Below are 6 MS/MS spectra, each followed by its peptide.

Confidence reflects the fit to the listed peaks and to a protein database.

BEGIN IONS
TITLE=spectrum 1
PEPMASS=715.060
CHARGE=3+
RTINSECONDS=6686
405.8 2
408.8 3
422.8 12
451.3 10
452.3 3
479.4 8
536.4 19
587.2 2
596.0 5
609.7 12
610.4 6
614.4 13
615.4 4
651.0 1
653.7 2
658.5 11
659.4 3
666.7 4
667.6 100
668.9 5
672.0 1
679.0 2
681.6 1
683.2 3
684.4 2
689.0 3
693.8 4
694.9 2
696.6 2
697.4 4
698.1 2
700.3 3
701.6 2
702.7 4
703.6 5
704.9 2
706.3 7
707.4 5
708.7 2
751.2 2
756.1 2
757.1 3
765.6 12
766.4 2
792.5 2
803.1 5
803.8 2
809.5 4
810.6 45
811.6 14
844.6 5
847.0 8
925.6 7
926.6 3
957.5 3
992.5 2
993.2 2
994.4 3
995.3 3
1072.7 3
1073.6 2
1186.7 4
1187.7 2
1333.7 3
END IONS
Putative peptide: [TMTpro]-VTSDHINFDPVYK[TMTpro]
Estimated confidence: very strong, 99%
Mods: a TMTpro tag on the N-terminus and a TMTpro tag on K13 | Chemical formula: C86[13C]14H153N19[15N]4O28 | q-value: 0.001 | From protein: Interleukin-6 receptor subunit beta (IL6ST, P40189) | Protein's organism: Homo sapiens | Residues whose order the peaks leave open: V1-H5, P10-V11
Ions assigned: b9++ = 667.6 | y4 = 810.6 | b7++ = 536.4 | y4 isotope = 811.6 | y2 = 614.4 | b8++ = 609.7 | b5++ = 422.8 | b11++ = 765.6 | b9-H2O++ = 658.5 | y1 = 451.3 | b12++ = 847.0 | b6++ = 479.4 | y5 = 925.6 | b5 = 844.6 | y2 isotope = 615.4 | y7 = 1186.7 | y5 isotope = 926.6 | y6 = 1072.7 | b9 = 1333.7 | b6 = 957.5 | y1 isotope = 452.3 | y7 isotope = 1187.7 | y4-H2O = 792.5 | y4++ = 405.8 | y6 isotope = 1073.6

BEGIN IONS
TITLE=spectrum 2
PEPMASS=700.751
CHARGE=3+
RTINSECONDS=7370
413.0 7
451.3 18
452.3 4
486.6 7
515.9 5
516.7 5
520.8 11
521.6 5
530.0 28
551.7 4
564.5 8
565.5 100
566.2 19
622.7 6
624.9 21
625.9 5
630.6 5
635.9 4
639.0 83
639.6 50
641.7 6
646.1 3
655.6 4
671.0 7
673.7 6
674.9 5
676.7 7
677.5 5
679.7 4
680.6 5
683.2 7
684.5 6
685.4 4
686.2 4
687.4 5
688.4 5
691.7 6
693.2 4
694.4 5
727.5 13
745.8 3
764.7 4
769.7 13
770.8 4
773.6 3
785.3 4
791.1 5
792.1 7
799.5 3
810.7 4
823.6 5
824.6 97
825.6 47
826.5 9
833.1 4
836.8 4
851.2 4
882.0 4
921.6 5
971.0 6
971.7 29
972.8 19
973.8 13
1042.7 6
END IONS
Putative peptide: [TMTpro]-TILTTSHAFPYIK[TMTpro]
Estimated confidence: very strong, 99%
Mods: a TMTpro tag on the N-terminus and a TMTpro tag on K13 | Chemical formula: C87[13C]14H160N18[15N]4O25 | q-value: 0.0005 | From protein: Dedicator of cytokinesis protein 7 (DOCK7, Q96N67) | Protein's organism: Homo sapiens | Residues whose order the peaks leave open: T1-T4, T5-S6
Ions assigned: b8++ = 565.5 | y4 = 824.6 | b9++ = 639.0 | y5 = 971.7 | b7++ = 530.0 | y8-H2O++ = 624.9 | y5 isotope = 972.8 | y1 = 451.3 | y3 = 727.5 | b7-H2O++ = 520.8 | y2 = 564.5 | y6 = 1042.7 | y9++ = 684.5 | b6 = 921.6 | y1 isotope = 452.3

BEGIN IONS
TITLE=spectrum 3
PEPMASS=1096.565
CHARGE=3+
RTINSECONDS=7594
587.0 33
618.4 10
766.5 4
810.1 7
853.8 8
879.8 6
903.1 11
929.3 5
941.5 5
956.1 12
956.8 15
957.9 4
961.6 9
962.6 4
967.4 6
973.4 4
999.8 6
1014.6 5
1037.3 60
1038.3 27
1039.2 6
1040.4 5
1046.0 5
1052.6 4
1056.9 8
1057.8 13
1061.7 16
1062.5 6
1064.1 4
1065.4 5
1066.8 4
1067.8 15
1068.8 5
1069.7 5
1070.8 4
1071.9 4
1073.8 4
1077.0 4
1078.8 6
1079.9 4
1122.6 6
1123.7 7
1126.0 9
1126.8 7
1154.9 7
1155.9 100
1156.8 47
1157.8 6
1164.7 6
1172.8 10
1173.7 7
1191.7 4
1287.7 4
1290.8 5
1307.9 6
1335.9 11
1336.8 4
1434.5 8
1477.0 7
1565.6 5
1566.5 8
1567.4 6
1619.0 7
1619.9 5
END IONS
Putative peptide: [TMTpro]-EALPMDTEVYESPYADPEEIRPK[TMTpro]
Estimated confidence: strong, 90%
Mods: a TMTpro tag on the N-terminus and a TMTpro tag on K23 | Chemical formula: C134[13C]14H229N29[15N]4O48S | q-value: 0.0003 | From protein: Tyrosine-protein kinase SYK (SYK, P43405) | Protein's organism: Homo sapiens | Residues whose order the peaks leave open: E1-L3, P4-D6, T7-E8, Y10-E11, P13-A15, P17-K23
Ions assigned: y7++ = 587.0 | b14-H2O++ = 956.8 | y6-H2O = 1057.8 | y20++ = 1335.9 | b3 = 618.4 | y7 = 1172.8 | b6 = 961.6 | y12++ = 853.8 | y11 = 1619.0 | y11++ = 810.1 | y14++ = 999.8 | b9 = 1290.8 | y11 isotope = 1619.9 | b8 = 1191.7 | y8 = 1287.7 | b6 isotope = 962.6

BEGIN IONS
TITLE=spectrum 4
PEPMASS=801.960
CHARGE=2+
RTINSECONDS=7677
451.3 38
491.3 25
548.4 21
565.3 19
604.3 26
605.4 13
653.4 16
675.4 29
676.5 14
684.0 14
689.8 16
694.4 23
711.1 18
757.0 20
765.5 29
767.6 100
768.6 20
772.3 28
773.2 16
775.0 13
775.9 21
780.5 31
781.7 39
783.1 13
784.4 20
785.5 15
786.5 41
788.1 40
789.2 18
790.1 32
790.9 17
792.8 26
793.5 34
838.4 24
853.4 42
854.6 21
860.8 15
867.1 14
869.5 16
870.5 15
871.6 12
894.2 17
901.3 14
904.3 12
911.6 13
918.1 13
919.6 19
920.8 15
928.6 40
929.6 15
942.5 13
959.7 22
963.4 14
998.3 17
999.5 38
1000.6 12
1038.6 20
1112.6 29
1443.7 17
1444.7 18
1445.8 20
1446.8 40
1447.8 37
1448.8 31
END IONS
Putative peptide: [TMTpro]-WLAYAENK[TMTpro]
Estimated confidence: very strong, 99%
Mods: a TMTpro tag on the N-terminus and a TMTpro tag on K8 | Chemical formula: C63[13C]14H117N13[15N]4O19 | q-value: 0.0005 | From protein: BCAS3 microtubule associated cell migration factor (BCAS3, Q9H6U6) | Protein's organism: Homo sapiens | Residues whose order the peaks leave open: none
Ions assigned: y5 = 928.6 | y1 = 451.3 | y6 = 999.5 | y7 = 1112.6 | b3 = 675.4 | y4 = 765.5 | b2 = 604.3 | b1 = 491.3 | b4 = 838.4 | y3 = 694.4 | b6 = 1038.6 | y2 = 565.3 | y5 isotope = 929.6 | b3 isotope = 676.5 | b2 isotope = 605.4 | y6 isotope = 1000.6

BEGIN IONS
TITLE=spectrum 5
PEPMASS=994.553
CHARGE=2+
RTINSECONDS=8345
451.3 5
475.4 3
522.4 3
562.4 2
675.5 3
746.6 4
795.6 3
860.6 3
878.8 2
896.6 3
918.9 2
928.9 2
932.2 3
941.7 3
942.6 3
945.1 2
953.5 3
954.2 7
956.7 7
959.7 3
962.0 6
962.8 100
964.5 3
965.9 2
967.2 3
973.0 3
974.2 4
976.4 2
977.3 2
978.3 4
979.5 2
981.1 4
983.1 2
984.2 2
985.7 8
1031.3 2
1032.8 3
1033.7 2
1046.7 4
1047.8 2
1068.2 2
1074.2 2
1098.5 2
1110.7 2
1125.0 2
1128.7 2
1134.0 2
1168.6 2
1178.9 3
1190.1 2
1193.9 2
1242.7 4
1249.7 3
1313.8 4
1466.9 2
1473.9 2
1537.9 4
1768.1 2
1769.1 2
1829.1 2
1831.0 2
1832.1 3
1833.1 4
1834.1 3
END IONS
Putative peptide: [TMTpro]-GISLANWM[Oxidation]C[Carbamidomethyl]LAK[TMTpro]
Estimated confidence: very strong, 99%
Mods: a TMTpro tag on the N-terminus, oxidation on M8, carbamidomethylation on C9 and a TMTpro tag on K12 | Chemical formula: C76[13C]14H148N18[15N]4O23S2 | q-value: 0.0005 | From protein: Lysozyme C (LYZ, P61626) | Protein's organism: Homo sapiens | Residues whose order the peaks leave open: G1-I2, C9-L10
Ions assigned: prec-H2O++ = 985.7 | y1 = 451.3 | b7 = 1046.7 | y7 = 1242.7 | b5 = 746.6 | b11 = 1537.9 | y8 = 1313.8 | b6 = 860.6 | y2 = 522.4 | b4 = 675.5 | b2 = 475.4 | y4 = 795.6 | y6 = 1128.7 | b10 = 1466.9 | b3 = 562.4 | b7 isotope = 1047.8

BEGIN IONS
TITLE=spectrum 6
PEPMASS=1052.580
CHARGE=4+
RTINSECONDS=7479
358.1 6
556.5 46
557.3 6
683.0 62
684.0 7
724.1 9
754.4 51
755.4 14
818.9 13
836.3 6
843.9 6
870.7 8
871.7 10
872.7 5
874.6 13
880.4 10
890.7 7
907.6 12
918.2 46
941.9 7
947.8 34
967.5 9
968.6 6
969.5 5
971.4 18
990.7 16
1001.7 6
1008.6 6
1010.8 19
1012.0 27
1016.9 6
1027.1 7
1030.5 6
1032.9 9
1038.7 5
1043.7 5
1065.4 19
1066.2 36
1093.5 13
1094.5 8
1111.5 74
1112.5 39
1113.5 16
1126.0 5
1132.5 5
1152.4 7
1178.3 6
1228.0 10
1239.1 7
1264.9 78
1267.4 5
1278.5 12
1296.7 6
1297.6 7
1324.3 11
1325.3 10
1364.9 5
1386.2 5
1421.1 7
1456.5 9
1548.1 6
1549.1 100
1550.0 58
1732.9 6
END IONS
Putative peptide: [TMTpro]-LTVDGAAK[TMTpro]PPLAASTGAPGAVTTLAAGQPPYPPQEQR
Estimated confidence: strong, 90%
Mods: a TMTpro tag on the N-terminus and a TMTpro tag on K8 | Chemical formula: C175[13C]14H306N46[15N]4O57 | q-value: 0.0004 | From protein: LIM domain-containing protein 1 (LIMD1, Q9UGP4) | Protein's organism: Homo sapiens | Residues whose order the peaks leave open: L1-K8, P9-A13, S14-T15, G16-A20, T23-A25, G27-Q28, P29-Y31, P32-R37
Ions assigned: b28++ = 1549.1 | y9 = 1111.5 | b8++ = 683.0 | y6 = 754.4 | y9++ = 556.5 | y9 isotope = 1112.5 | y6 isotope = 755.4 | y9-H2O = 1093.5 | b22++ = 1278.5 | b13++ = 907.6 | b21++ = 1228.0 | b26++ = 1456.5 | b25++ = 1421.1 | y11 = 1296.7 | b15++ = 1001.7 | b20++ = 1178.3 | b8 = 1364.9

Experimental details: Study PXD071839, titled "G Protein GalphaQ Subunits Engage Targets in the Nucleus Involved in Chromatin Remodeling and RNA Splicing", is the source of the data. The sample analysed here came from Homo sapiens. Sample conditions: strain: HEK293A; material: cells; extract: streptavidin pulldown of biotinylated proteins; multiplexed conditions: Galphaq(Q209L)-TurboID, Galphaq(wild type)-TurboID, TurboID-CaaX control. Proteolysis was carried out with trypsin. Precursors were fragmented using CID; instrument: Orbitrap Fusion. Fragment m/z values are accurate only to about 0.5.